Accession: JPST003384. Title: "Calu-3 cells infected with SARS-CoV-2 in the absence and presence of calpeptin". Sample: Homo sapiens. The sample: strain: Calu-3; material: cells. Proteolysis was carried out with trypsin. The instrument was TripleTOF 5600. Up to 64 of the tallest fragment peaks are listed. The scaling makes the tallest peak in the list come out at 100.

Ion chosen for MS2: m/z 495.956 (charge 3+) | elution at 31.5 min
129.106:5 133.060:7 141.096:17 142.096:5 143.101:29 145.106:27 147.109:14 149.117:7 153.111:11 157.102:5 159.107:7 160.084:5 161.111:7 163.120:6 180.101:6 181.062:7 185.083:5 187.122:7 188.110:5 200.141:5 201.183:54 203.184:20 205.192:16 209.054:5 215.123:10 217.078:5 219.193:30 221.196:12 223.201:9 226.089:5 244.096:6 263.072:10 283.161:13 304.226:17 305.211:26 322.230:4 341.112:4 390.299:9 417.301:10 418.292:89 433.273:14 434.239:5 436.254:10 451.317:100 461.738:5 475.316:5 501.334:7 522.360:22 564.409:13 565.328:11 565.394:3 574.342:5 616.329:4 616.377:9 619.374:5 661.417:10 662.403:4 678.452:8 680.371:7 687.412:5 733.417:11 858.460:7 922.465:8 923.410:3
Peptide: [iTRAQ8plex]-LM[Oxidation]DQNLK[iTRAQ8plex], confident
Modifications: an iTRAQ 8-plex tag on the N-terminus, oxidation on M2 and an iTRAQ 8-plex tag on K7
Calculated mass: 1484.8482 Da
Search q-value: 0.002
Measured neutral mass: 1484.846 Da
Fragment annotation: intact tag 305.211; a1 390.299; b1 418.292; y1 451.317; b2-CH4SO 501.334; y2 564.409; b2 565.328; y3-NH3 661.417; y3 678.452; b3 680.371; b5 922.465